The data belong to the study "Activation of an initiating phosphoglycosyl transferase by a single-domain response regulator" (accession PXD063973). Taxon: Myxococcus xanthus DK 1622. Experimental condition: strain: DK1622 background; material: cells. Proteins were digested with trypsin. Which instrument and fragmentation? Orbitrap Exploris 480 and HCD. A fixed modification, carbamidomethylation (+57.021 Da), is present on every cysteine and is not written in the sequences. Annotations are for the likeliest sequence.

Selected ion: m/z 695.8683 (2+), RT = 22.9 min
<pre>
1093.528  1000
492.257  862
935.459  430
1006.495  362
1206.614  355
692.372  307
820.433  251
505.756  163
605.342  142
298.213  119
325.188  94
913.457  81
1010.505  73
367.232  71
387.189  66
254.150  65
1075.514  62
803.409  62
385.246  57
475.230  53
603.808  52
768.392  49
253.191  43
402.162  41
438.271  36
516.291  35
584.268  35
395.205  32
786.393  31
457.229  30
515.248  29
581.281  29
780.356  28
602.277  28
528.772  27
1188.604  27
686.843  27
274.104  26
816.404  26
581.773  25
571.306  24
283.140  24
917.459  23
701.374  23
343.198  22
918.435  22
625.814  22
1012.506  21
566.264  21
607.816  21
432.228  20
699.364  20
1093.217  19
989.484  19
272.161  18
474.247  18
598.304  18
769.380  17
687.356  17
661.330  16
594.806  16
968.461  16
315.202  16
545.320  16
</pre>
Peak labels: 395.205 is y3, 492.257 is y4, 605.342 is y5, 692.372 is y6, 820.433 is y7, 935.459 is y8, 1006.495 is y9, 1093.528 is y10, 1206.614 is y11, 603.808 is y11++, 298.213 is b3, 385.246 is b4, 571.306 is b6, 699.364 is b7, 786.393 is b8, 474.247 is y4-H2O, 475.230 is y4-NH3, 803.409 is y7-NH3, 918.435 is y8-NH3, 1075.514 is y10-H2O, 1188.604 is y11-H2O, 594.806 is y11-H2O++, 367.232 is b4-H2O, 438.271 is b5-H2O, 768.392 is b8-H2O, 769.380 is b8-NH3, 687.356 is p-NH3++, 254.150 is internal-ISA-H2O, 272.161 is internal-ISA, 274.104 is internal-SAD, 387.189 is internal-ISAD, 402.162 is internal-SADQ
Shortlist:
  AIISADQSLPYGR, 99%
Mods: none
Elemental formula: C61H99N17O20
Mass error: -2.3 ppm
Intensity explained: 81%
Backbone bonds with an ion: 9 of 12
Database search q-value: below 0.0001
Order not fixed by the main ion series: A1-I2, Y11-R13